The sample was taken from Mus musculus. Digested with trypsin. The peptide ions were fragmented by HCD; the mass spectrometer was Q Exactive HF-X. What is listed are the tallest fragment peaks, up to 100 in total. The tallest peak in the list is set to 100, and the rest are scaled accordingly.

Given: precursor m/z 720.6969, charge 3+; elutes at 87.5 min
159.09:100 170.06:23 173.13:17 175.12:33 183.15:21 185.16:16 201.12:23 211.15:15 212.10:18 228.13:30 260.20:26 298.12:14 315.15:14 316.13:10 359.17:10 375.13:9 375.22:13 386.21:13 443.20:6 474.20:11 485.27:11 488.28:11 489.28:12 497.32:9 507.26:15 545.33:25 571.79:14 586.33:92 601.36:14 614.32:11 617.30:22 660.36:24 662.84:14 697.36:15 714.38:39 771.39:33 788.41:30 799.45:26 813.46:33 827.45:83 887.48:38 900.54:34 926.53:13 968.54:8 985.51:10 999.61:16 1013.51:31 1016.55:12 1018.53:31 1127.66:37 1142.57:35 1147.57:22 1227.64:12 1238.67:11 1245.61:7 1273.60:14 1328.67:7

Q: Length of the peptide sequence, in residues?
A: A total of 18 residues.

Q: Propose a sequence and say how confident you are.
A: {"LREMSPLWEMVQDGIDLK": "99%"}

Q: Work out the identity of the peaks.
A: 159.09 -> Imm-W; 183.15 -> int(PL-CO); 211.15 -> int(PL); 228.13 -> int(VQ); 260.20 -> y_2; 298.12 -> int(WE-H2O); 316.13 -> int(WE); 359.17 -> int(MVQ); 375.22 -> y_3; 474.20 -> int(MVQD); 507.26 -> b_8++; 545.33 -> y_5; 571.79 -> b_9++; 617.30 -> b_5; 660.36 -> y_6; 771.39 -> y_7-NH3; 788.41 -> y_7; 799.45 -> a_7; 827.45 -> b_7; 887.48 -> y_8; 1013.51 -> b_8; 1018.53 -> y_9; 1142.57 -> b_9; 1147.57 -> y_10; 1245.61 -> a_10; 1273.60 -> b_10
Apparently also in the isolation window: WQQVWLLALER, 2+, precursor 721.40. Ions: 175.12 -> y_1; 315.15 -> b_2; 443.20 -> b_3; 488.28 -> y_4; 601.36 -> y_5; 1127.66 -> y_9